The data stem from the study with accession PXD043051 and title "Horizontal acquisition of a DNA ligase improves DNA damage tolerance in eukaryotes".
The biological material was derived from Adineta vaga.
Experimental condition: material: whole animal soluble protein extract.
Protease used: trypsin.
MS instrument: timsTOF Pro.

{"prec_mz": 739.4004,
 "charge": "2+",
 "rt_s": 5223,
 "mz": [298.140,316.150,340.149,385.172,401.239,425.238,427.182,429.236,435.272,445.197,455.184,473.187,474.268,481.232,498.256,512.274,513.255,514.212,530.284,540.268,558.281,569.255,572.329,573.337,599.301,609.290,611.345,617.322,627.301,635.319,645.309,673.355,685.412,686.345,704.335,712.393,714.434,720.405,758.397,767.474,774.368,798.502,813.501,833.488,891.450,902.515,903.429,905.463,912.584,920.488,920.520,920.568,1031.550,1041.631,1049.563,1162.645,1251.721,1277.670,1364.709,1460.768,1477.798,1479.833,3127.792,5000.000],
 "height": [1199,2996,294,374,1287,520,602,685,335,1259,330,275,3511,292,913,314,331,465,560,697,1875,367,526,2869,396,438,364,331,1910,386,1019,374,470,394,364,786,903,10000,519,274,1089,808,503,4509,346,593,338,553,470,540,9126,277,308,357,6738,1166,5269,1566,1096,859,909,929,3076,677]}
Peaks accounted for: 720.405 = y6 | 920.520 = y8 | 1049.563 = y9 | 833.488 = y7 | 474.268 = y4 | 316.150 = b3 | 573.337 = y5 | 627.301 = b6-H2O | 558.281 = b5 | 1277.670 = y11 | 401.239 = a4 | 445.197 = int SDLE | 298.140 = b3-H2O | 1162.645 = y10 | 1364.709 = y12 | 645.309 = b6 | 1477.798 = p | 540.268 = b5-H2O | 429.236 = b4 | 902.515 = y8-H2O | 530.284 = a5 | 905.463 = b8 | 758.397 = b7 | 1031.550 = y9-H2O
Candidate: LSDLESIFVGLER (confidence 99%)
Elemental formula: C66H108N16O22 | Calculated monoisotopic mass: 1476.7824 Da | Precursor error: +2.6 ppm | Bond coverage: 9 of 12 | Neutral mass: 1476.786 Da